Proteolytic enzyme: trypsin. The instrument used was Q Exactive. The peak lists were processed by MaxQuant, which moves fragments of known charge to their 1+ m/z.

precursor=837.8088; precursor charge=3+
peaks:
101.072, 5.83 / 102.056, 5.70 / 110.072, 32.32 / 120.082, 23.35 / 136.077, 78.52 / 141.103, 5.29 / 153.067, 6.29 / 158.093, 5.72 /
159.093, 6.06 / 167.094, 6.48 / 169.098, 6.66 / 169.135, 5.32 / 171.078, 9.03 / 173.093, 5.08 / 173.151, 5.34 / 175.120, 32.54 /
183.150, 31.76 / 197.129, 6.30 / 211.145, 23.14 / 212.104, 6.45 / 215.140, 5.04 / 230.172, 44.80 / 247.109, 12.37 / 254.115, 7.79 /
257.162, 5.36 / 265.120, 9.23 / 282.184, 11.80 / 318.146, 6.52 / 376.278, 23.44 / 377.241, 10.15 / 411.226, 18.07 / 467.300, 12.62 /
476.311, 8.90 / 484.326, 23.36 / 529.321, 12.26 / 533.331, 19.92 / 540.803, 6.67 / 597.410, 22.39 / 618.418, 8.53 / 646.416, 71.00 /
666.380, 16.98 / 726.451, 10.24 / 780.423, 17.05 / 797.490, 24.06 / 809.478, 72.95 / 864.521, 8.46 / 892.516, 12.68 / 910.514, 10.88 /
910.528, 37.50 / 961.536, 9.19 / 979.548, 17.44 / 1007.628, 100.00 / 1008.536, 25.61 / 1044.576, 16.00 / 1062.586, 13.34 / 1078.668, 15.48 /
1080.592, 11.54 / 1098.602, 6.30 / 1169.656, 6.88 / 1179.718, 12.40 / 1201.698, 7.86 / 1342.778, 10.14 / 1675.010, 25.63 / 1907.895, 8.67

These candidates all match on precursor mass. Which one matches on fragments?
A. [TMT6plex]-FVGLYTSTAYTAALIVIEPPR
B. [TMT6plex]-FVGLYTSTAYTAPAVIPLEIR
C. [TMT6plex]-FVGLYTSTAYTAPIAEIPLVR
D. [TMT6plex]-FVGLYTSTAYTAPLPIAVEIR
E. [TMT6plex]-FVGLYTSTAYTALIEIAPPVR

C; [TMT6plex]-FVGLYTSTAYTAPIAEIPLVR.

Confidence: secure
Assigned peaks: imm. E at 102.056 | imm. F at 120.082 | imm. Y at 136.077 | int. AP-CO at 141.103 | y(1)-NH3 at 158.093 | int. AP at 169.098 | int. TA at 173.093 | y(1) at 175.120 | int. PI-CO at 183.150 | int. PI at 211.145 | cleaved tag at 230.172 | int. YT-H2O at 247.109 | y(2)-NH3 at 257.162 | int. YT at 265.120 | int. API at 282.184 | b(1) at 377.241 | int. PIAE at 411.226 | y(4)-NH3 at 467.300 | b(2) at 476.311 | y(4) at 484.326 | b(3) at 533.331 | y(5) at 597.410 | a(4) at 618.418 | b(4) at 646.416 | y(6) at 726.451 | y(7) at 797.490 | b(5) at 809.478 | b(6)-H2O at 892.516 | b(6) at 910.528 | b(7)-H2O at 979.548 | y(9) at 1007.628 | y(10) at 1078.668 | b(8)-H2O at 1080.592 | b(8) at 1098.602 | b(9) at 1169.656 | y(11) at 1179.718 | y(12) at 1342.778